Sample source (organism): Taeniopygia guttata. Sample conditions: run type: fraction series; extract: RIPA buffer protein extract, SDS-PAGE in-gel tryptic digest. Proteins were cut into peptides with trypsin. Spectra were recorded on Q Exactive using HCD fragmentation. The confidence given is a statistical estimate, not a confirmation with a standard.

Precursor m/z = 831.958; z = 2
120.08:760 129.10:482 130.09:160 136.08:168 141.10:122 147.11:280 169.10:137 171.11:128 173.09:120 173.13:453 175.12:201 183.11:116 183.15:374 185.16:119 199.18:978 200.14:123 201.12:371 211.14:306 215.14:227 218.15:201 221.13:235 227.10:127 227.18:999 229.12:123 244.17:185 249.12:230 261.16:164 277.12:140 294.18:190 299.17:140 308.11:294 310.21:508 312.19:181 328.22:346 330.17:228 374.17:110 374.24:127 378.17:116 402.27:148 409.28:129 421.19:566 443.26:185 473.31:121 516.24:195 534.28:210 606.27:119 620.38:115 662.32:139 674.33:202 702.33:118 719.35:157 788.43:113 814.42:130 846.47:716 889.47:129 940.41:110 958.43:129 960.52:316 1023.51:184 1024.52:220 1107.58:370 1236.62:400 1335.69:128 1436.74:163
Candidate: LLTVEFNPEFAAIAK
P(correct): 99%
Alternative assignments: -
PTMs: none
Elemental formula: C79H123N17O22
Intensity explained: 58%
Cleavages seen: 11 of 14
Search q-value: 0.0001
Source protein: catechol O-methyltransferase (COMT, H0ZDD3)
Location: 177-191
Order not shown by the fragments: P8-E9, A12-I13
Peak labels:
- 120.08: immonium F
- 129.10: y1-H2O
- 130.09: y1-NH3
- 147.11: y1
- 199.18: a2
- 200.14: y2-H2O
- 201.12: y2-NH3
- 215.14: internal LT
- 218.15: y2
- 227.10: internal PE
- 227.18: b2
- 229.12: internal VE
- 249.12: internal EF-CO
- 277.12: internal EF
- 310.21: b3-H2O
- 328.22: b3
- 330.17: internal TVE
- 374.17: internal PEF
- 402.27: y4
- 409.28: b4-H2O
- 473.31: y5
- 516.24: internal PEFAA
- 620.38: y6
- 846.47: y8
- 960.52: y9
- 1107.58: y10
- 1236.62: y11
- 1335.69: y12
- 1436.74: y13